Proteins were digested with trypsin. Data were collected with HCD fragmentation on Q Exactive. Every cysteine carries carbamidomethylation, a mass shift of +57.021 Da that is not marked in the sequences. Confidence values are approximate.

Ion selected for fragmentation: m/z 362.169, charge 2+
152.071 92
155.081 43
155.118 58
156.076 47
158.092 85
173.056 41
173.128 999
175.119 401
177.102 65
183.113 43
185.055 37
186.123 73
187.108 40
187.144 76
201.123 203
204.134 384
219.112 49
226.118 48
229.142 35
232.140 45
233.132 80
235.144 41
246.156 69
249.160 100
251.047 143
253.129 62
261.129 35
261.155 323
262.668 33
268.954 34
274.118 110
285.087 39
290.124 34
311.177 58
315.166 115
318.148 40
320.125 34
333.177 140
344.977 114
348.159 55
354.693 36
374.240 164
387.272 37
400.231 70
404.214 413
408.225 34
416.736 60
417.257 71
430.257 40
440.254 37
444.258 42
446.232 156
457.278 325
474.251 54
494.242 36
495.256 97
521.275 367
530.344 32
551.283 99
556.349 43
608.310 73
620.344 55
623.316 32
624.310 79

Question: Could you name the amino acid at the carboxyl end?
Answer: K, lysine.

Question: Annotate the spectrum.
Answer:
m/z 404.214: y4+
m/z 204.134: y2+
m/z 333.177: y3+
m/z 315.166: y3-H2O+
m/z 551.283: y5+
m/z 186.123: y2-H2O+
m/z 608.310: y6+
m/z 173.056: b2+
m/z 187.108: y2-NH3+
m/z 320.125: b3+

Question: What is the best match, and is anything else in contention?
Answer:
1. DGFAEGK | almost certain, 99%

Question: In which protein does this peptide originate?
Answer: Eukaryotic translation initiation factor 5A-1 (EIF-5A1, P69040, Nicotiana tabacum), residues 129 to 135 (shared; other genes: 4).

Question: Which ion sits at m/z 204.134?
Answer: Ion: y2+. m/z: 204.134. Corresponds to the last 2 residues (GK), charge 1+.

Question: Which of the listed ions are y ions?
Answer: y2, y3, y4, y5 and y6.

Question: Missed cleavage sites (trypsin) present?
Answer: No missed cleavages.